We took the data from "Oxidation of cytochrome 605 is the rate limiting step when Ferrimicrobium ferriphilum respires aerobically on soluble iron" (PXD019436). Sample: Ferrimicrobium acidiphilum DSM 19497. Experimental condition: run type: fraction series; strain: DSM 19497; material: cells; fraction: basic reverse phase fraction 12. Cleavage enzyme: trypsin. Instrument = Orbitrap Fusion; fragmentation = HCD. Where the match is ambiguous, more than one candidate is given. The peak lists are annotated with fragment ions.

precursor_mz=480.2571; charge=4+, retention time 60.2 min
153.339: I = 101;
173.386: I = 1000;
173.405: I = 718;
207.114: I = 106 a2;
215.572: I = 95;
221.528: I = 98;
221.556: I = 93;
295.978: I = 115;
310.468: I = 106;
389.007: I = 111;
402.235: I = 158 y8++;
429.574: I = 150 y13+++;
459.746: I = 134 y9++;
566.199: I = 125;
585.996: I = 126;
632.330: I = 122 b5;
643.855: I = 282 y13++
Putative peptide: YAFHLPTVADAGKIEASK
Est. probability: 60%
Competing matches: n/a
Observed mass: 1916.999 Da